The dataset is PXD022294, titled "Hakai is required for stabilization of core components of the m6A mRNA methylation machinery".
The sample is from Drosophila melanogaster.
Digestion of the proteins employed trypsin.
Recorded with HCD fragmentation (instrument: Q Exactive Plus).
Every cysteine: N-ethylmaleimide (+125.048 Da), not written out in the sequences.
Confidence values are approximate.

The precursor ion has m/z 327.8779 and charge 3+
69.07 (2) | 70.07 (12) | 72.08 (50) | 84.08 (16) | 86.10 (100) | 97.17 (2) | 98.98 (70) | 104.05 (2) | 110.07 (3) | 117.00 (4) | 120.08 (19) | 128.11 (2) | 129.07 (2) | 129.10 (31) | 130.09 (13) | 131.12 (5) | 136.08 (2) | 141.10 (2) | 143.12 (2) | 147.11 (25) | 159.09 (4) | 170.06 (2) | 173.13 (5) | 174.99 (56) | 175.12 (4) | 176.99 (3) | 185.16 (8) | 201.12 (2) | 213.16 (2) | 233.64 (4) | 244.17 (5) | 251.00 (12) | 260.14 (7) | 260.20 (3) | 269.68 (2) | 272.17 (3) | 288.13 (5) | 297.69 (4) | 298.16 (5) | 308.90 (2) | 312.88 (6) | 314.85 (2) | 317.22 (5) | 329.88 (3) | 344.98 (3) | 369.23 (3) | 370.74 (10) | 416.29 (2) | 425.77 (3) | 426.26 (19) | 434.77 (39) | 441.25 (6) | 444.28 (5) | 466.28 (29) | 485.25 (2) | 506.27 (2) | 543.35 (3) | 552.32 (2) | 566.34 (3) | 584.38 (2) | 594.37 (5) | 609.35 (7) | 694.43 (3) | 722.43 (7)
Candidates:
  LQRPAVGIK: 0.99
Monoisotopic mass: 980.6131 Da
Bonds covered: 8 of 8
From protein: Coatomer subunit alpha (alphaCOP, O77285)
Location: 1004-1012
Protein's organism: Drosophila melanogaster
Annotated peaks: 147.11 = y1 | 260.20 = y2 | 317.22 = y3 | 416.29 = y4 | 244.17 = y5(2+) | 584.38 = y6 | 370.74 = y7(2+) | 434.77 = y8(2+) | 566.34 = b5 | 722.43 = b7 | 129.10 = y1-H2O | 130.09 = y1-NH3 | 426.26 = y8-NH3(2+) | 694.43 = a7 | 70.07 = imm P | 72.08 = imm V | 84.08 = imm K-NH3 | 86.10 = imm L/I